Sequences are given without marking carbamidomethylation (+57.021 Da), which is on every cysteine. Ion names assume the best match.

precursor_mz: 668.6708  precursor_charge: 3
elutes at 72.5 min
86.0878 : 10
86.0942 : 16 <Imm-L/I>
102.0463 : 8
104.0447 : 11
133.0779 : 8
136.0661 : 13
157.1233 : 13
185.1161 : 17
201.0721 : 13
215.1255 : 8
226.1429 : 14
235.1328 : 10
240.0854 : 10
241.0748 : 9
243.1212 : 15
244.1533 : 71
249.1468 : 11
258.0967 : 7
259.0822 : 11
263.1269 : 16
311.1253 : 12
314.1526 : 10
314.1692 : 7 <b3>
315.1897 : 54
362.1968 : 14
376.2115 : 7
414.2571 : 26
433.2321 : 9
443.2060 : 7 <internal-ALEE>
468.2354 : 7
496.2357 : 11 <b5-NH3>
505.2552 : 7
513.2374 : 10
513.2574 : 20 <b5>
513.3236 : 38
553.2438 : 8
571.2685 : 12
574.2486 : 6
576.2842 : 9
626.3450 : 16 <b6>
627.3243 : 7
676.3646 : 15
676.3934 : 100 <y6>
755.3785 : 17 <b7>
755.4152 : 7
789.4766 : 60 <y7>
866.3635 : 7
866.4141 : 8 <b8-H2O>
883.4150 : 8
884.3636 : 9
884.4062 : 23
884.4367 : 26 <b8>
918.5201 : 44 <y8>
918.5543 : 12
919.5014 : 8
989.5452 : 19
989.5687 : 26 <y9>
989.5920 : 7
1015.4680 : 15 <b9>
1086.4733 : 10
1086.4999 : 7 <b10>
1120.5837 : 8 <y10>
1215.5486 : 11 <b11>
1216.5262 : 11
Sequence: ALEQALEEMAEIYVVAPK
P(correct): 99%
Chemical formula: C90H146N20O29S
Theoretical neutral mass: 2003.0285 Da
Precursor mass error: -18.9 ppm
Taxon: Helicobacter pylori
Stretches of unproven order: A1-E3, Q4-A5, Y13-K18

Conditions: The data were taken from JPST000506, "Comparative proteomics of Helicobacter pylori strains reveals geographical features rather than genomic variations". Recorded for this sample: organism: Helicobacter pylori. The enzyme used for digestion was trypsin.